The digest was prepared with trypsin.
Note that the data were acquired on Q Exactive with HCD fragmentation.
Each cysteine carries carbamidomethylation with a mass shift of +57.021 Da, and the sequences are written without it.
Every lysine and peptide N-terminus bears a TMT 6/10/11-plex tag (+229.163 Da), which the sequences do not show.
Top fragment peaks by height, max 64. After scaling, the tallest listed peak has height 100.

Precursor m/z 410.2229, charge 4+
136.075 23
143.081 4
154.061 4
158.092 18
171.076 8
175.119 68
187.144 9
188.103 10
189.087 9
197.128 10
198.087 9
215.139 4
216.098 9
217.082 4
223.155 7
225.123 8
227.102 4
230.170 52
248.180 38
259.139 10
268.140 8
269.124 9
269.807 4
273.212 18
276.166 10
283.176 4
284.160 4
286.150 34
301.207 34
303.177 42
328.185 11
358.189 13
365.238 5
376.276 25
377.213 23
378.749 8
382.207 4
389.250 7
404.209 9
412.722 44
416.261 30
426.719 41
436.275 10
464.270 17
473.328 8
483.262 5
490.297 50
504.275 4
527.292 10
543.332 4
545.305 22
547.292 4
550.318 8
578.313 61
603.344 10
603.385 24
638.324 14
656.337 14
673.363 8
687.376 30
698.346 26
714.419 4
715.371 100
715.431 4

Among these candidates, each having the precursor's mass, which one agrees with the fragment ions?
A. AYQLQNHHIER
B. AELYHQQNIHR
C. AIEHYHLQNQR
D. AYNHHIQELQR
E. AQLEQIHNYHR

D
Matched fragment ions of the b and y series: 3 for A, 3 for B, 4 for C, 13 for D and 2 for E.

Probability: 99%
Fragment ions: 715.371: b4, 175.119: y1, 578.313: b3, 230.170: intact tag, 303.177: y2, 426.719: b5^2+, 301.207: b1, 286.150: y2-NH3, 687.376: a4, 416.261: y3, 698.346: b4-NH3, 136.075: imm. Y, 545.305: y4, 158.092: y1-NH3, 273.212: a1, 464.270: b2, 656.337: y5-NH3, 358.189: b4^2+, 527.292: y4-H2O, 436.275: a2, 550.318: a3, 673.363: y5, 483.262: b6^2+, 547.292: b7^2+